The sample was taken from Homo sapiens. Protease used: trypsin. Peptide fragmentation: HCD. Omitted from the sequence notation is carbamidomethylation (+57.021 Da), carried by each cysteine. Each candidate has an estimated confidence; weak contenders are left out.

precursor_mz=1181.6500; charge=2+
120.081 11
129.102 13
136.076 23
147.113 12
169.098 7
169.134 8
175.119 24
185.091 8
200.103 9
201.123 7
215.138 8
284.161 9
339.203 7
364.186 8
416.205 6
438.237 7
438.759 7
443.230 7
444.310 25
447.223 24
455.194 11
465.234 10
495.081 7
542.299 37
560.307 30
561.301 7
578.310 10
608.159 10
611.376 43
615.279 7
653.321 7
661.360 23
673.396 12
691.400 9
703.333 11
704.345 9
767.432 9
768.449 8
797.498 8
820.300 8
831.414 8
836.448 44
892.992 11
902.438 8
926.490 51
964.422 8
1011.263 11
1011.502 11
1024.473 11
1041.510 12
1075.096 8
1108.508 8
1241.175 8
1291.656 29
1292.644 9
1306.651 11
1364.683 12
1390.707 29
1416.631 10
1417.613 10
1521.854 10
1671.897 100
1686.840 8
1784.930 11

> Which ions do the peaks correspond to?
175.119: y1, 661.360: y5, 926.490: y7, 1041.510: y8, 1291.656: y10, 1390.707: y11, 1671.897: y14, 836.448: y14^2, 892.992: y15^2, 215.138: b2, 465.234: b4, 578.310: b5, 691.400: b6, 1024.473: y8-NH3, 284.161: b3-H2O, 447.223: b4-H2O, 560.307: b5-H2O, 673.396: b6-H2O, 169.098: int PA, 201.123: int LS, 364.186: int LSY, 120.081: imm. F, 136.076: imm. Y

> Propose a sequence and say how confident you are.
TLSYLLPAIVHIN[+0.9840]HQPFLER (probable, 95%)

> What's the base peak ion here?
The signal at m/z 1671.897 is annotated y14: the last 14 residues (PAIVHINHQPFLER), charge 1+.